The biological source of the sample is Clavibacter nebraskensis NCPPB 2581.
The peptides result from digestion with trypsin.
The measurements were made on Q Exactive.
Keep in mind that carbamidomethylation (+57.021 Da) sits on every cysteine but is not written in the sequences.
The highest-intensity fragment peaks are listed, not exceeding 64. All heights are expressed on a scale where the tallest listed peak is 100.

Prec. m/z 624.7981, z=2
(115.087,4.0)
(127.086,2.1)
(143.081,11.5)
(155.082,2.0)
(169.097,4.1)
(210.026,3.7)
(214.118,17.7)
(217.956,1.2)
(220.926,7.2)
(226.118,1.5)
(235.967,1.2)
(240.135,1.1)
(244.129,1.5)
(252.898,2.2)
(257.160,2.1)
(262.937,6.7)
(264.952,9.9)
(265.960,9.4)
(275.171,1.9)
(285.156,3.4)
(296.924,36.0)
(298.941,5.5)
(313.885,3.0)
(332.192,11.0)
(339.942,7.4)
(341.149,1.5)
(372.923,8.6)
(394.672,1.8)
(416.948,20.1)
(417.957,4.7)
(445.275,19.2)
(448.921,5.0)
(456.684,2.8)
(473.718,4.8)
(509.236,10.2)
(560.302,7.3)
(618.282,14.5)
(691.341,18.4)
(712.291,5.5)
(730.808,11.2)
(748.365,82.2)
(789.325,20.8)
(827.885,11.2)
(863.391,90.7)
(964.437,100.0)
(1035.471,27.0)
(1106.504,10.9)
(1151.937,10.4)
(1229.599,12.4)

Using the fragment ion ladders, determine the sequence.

In neutral form, the 2+ precursor at m/z 624.7981 has a mass of 1247.582 Da.

Reading the y ions from the C-terminus, with water plus a proton (19.018) as the start:
y? 275.171: +256.153 = possibly K + Q (order not shown)
y? 332.192: +57.021 = G
y? 445.275: +113.083 = L/I
y? 560.302: +115.027 = D
y? 691.341: +131.039 = M
y? 748.365: +57.024 = G
y? 863.391: +115.026 = D
y? 964.437: +101.046 = T
y? 1035.471: +71.034 = A
y? 1106.504: +71.033 = A
Gap between the last y ion and the whole peptide (MH+): 142.08 = possibly A + A

b series, N-terminal end first, starting from the mass of a proton (1.007):
b2 143.081: +142.074 = possibly A + A
b3 214.118: +71.037 = A
b4 285.156: +71.038 = A

The steps fix {142.074}AATDGMDLG{256.153}, where a mass stands for residues that they leave open. Mass does not tell L from I, so L stands for either.

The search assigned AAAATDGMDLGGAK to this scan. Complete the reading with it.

AA accounts for the 142.074 gap (calc. 142.074).
GAK accounts for the 256.153 gap (calc. 256.154).
Peptide mass: 1247.582 Da (calculated).

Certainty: 0.99
Fragment matches:
m/z 115.087: a2
m/z 143.081: b2
m/z 214.118: b3
m/z 226.118: internal-AAT-18
m/z 244.129: internal-AAT
m/z 257.160: y3-18
m/z 275.171: y3
m/z 285.156: b4
m/z 332.192: y4
m/z 445.275: y5
m/z 473.718: y10-18^2
m/z 509.236: y11-18^2
m/z 560.302: y6
m/z 691.341: y7
m/z 748.365: y8
m/z 863.391: y9
m/z 964.437: y10
m/z 1035.471: y11
m/z 1106.504: y12